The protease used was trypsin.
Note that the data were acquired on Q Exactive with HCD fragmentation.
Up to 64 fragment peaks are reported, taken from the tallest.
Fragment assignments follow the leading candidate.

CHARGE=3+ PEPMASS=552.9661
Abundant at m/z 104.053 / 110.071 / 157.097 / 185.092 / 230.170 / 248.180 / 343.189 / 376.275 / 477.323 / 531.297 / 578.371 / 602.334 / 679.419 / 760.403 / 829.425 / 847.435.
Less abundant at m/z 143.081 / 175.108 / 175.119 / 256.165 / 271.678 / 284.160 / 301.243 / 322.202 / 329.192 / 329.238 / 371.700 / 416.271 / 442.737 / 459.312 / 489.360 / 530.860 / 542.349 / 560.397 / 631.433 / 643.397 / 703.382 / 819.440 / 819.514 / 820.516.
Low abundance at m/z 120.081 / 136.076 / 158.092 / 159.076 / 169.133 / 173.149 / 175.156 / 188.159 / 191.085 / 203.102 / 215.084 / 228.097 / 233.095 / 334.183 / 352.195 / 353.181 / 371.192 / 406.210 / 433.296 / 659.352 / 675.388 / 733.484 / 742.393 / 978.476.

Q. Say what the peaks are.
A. 376.275 is y1 +K[+229.1629]; 477.323 is y2 +T; 578.371 is y3 +T; 679.419 is y4 +T; 329.238 is b1 +[+229.1629]-V; 416.271 is b2 +S; 531.297 is b3 +D; 602.334 is b4 +A; 703.382 is b5 +T; 760.403 is b6 +G; 847.435 is b7 +S; 978.476 is b8 +M; 459.312 is y2-H2O; 742.393 is b6-H2O; 829.425 is b7-H2O; 301.243 is a1; 675.388 is a5; 819.440 is a7; 159.076 is internal-TG; 175.108 is internal-TT-CO; 185.092 is internal-TT-H2O; 203.102 is internal-TT; 215.084 is internal-MT-H2O; 233.095 is internal-MT; 104.053 is M immonium; 230.170 is intact tag

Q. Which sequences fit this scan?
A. [+229.1629]-VSDATGSMTTTK[+229.1629], 0.99

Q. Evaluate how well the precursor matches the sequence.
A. Calculated m/z: 552.9675; error: -2.5 ppm.

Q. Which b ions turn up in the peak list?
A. b1, b2, b3, b4, b5, b6, b7 and b8.